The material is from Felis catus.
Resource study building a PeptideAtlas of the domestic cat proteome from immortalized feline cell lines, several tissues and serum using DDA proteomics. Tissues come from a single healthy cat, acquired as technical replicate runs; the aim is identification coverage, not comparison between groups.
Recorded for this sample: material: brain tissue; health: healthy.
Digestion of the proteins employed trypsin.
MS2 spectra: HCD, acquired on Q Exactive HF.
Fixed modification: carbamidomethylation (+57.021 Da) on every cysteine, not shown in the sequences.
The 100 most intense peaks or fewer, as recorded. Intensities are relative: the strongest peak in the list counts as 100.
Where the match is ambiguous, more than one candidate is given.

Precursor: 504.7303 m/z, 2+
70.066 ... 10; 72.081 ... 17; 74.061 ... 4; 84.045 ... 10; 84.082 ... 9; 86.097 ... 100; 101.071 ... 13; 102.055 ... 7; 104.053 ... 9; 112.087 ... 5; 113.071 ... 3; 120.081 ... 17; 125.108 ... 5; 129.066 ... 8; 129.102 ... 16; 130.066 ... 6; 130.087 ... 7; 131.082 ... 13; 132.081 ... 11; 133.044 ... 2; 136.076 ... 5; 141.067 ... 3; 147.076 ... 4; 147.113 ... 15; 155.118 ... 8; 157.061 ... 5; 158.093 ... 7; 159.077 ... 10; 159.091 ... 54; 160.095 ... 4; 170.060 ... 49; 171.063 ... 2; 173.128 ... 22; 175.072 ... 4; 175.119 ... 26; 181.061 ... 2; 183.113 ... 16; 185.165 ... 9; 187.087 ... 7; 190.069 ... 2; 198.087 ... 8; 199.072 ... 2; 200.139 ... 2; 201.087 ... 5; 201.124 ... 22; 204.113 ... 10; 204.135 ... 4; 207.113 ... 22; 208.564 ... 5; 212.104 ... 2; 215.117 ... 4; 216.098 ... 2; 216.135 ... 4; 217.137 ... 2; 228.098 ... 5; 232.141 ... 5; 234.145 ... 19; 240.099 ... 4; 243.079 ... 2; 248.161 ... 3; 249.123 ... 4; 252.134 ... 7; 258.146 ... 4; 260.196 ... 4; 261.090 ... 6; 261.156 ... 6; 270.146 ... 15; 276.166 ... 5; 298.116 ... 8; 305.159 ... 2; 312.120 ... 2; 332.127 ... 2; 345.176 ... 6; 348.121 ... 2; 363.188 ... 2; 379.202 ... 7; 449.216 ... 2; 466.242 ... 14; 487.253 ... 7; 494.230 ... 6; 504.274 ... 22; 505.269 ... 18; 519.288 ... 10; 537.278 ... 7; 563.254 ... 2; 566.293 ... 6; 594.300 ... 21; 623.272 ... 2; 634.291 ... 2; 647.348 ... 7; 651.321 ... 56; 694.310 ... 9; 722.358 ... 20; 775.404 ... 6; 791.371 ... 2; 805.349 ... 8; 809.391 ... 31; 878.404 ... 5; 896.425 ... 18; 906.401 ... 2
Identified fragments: 84.045 immonium E-18, 84.082 immonium K-17, 101.071 immonium Q, 102.055 immonium E, 104.053 immonium M, 129.102 y1-18, 130.087 y1-17, 147.113 y1, 159.091 immonium W, 160.095 immonium W+i, 216.135 y2-18, 234.145 y2, 298.116 b2-17, 345.176 y3-18, 363.188 y3, 494.230 y4, 623.272 y5, 694.310 y6
Shortlist:
  WQAEMESK (0.99)
Mods: none | Chemical formula: C43H65N11O15S | Calculated monoisotopic mass: 1007.4382 Da | Mass error: +7.7 ppm | Bonds covered: 6 of 7 | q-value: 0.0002 | Protein match: Paralemmin-1 (PALM, A0ABI8A3Z7) | Residues: 64-71 | Organism: Felis catus | Neutral mass: 1007.446 Da
Likely also present: LSSAGGAGSFR, 2+, precursor 505.26. Ions: 175.119 y1, 201.124 b2, 466.242 y4, 537.278 y5, 594.300 y6, 651.321 y7, 722.358 y8, 809.391 y9, 896.425 y10